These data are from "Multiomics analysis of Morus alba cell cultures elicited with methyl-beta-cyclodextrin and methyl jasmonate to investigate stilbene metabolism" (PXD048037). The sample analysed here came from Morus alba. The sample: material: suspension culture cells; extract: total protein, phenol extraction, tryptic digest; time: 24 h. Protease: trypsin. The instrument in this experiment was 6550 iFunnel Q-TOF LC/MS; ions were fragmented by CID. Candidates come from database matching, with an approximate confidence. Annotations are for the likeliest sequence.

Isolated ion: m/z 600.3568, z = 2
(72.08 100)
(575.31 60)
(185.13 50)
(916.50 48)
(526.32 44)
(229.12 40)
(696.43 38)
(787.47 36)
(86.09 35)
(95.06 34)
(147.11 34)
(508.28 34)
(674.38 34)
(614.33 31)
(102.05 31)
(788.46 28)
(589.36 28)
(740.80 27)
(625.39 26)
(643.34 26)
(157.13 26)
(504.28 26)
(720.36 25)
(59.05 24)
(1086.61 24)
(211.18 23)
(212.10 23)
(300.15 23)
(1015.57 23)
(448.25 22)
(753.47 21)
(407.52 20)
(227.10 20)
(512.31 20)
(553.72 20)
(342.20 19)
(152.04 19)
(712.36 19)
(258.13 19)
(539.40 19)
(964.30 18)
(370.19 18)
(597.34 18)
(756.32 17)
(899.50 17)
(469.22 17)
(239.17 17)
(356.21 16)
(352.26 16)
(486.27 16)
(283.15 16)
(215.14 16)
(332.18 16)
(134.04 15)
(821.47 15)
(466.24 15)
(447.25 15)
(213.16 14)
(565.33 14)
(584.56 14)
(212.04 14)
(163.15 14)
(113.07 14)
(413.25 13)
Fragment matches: 147.11 y1 | 447.25 y5 | 504.28 y6 | 575.31 y7 | 674.38 y8 | 787.47 y9 | 916.50 y10 | 1015.57 y11 | 508.28 y11²⁺ | 1086.61 y12 | 185.13 b2 | 526.32 b5 | 625.39 b6 | 696.43 b7 | 486.27 y6-H2O | 899.50 y10-NH3 | 157.13 a2 | 229.12 int VQ[Deamidated] | 300.15 int AVQ[Deamidated] | 342.20 int VQ[Deamidated]L | 72.08 imm. V | 86.09 imm. L/I
Best match: LAVQ[Deamidated]LVAGGSGVK (confident, 99%)
Mods: deamidation on Q4
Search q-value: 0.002
Order taken from the database: G9-V12